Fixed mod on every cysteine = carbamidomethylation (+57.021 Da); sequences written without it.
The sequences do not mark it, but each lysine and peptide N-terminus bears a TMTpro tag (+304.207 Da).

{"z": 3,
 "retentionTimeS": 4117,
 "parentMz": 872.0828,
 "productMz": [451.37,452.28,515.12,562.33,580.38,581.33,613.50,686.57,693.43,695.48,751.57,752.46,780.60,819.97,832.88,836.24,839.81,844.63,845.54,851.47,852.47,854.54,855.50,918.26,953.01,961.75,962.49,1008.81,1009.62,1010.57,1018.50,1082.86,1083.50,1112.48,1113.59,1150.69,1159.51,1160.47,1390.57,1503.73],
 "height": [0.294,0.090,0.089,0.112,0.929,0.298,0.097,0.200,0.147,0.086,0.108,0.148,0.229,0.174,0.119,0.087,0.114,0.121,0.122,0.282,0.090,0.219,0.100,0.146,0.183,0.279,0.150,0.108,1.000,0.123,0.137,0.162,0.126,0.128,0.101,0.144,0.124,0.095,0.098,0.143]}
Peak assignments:
451.37 y1
580.38 y2
693.43 y3
1112.48 y7
613.50 y8 2+
562.33 b2
1159.51 b7
695.48 b9 2+
918.26 b13 2+
961.75 b14 2+
851.47 b12-H2O 2+
780.60 b11 2+ or y4
452.28 y1 isotope
581.33 y2 isotope
1113.59 y7 isotope
1160.47 b7 isotope
Top hit: QEFM[Oxidation]DGMTELGCDSIEK
Reliability: more likely than not
Alternatives: QEFMDGM[Oxidation]TELGCDSIEK (less likely)
The fragments leave the site open.
From protein: DCN1-like protein 1 (DCUN1D1, Q96GG9) | Residues: 120-136 | Protein's organism: Homo sapiens

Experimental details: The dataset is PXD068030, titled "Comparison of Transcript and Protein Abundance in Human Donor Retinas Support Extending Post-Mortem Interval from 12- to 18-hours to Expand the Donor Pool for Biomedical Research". Derived from Homo sapiens. Recorded for this sample: material: retina (macular punch inferior to fovea); mixed in multiplex: post-mortem interval 12 h and 18 h, 7 donors; fraction: high pH fraction 21% acetonitrile. For digestion, trypsin was used. The mass spectrometer used was Orbitrap Eclipse, with CID as the fragmentation method. MS2 resolution: low (0.5 m/z tolerance).